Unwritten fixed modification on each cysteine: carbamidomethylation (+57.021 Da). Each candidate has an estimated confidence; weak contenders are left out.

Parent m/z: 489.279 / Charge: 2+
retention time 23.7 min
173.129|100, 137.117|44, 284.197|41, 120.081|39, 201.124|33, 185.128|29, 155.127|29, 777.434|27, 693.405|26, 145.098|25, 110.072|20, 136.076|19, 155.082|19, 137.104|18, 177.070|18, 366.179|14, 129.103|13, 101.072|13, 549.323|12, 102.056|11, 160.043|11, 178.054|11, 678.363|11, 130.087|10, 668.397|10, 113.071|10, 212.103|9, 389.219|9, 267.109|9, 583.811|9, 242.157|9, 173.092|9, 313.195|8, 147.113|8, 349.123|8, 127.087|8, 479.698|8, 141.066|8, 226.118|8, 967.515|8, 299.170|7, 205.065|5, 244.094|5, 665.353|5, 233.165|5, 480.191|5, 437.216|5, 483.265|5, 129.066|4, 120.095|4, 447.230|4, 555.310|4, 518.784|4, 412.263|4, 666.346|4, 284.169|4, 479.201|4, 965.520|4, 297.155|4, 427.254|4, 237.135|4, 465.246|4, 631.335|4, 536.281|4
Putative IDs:
1. SIVEHVASK[+8.0142], 99%
PTMs: a heavy SILAC label on K9
Formula: C36[13C]6H72N10[15N]2O14
Theoretical neutral mass: 976.5433 Da
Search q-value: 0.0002
From protein: Phosphoserine phosphatase (PSPH, P78330)
Position in protein: 114-122
Observed mass: 976.543 Da
Peak identities: 102.06: Imm-E, 110.07: Imm-H, 137.12: y1-H2O+, 155.13: y1+, 173.13: a2+, 201.12: b2+, 242.16: y2+, 313.20: y3+, 389.22: y7++, 412.26: y4+, 437.22: internal EHVA, 465.25: internal VEHV, 549.32: y5+, 665.35: b6+, 678.36: y6+, 777.43: y7+

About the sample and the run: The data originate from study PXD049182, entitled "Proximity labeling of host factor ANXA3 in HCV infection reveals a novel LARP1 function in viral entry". Digestion enzyme: trypsin. Spectra from Q Exactive, fragmentation method HCD.